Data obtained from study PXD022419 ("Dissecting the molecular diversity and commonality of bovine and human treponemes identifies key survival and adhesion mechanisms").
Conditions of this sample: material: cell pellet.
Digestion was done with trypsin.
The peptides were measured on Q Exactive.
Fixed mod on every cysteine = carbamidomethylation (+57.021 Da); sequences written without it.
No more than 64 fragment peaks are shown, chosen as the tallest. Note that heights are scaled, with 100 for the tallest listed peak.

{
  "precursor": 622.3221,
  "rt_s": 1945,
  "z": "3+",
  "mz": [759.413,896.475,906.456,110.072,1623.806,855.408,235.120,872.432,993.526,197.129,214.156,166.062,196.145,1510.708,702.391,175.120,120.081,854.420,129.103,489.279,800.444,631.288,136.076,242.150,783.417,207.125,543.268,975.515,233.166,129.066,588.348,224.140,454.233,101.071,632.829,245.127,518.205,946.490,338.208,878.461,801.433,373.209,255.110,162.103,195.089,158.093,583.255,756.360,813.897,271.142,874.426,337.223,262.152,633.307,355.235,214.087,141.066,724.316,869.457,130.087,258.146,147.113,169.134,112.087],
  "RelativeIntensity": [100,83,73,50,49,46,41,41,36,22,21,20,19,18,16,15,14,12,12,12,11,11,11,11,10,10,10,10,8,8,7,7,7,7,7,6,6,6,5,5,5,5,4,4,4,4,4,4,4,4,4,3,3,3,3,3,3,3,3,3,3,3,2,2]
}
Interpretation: QLLMDRDPHGNVQVSR (confident)
Calculated monoisotopic mass: 1863.9374 Da; Precursor error: +3.8 ppm; Explained intensity: 68%; Cleavages seen: 11 of 15; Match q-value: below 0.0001; Measured neutral mass: 1863.944 Da
Fragment matches: y7 (759.413), y8 (896.475), imm H (110.072), y14 (1623.806), b7-NH3 (855.408), PH internal (235.120), b7 (872.432), y9 (993.526), a2 (214.156), y13 (1510.708), y6 (702.391), y1 (175.120), b7-H2O (854.420), y4 (489.279), b2 (242.150), PH-CO internal (207.125), y9-H2O (975.515), y5 (588.348), b2-H2O (224.140), a1 (101.071), y11(2+) (632.829), y2-NH3 (245.127), MDRD internal (518.205), b3-NH3 (338.208), y8-H2O (878.461), HG internal (195.089), y1-NH3 (158.093), GNV internal (271.142), b3-H2O (337.223), y2 (262.152), b3 (355.235), imm R-NH3 (112.087)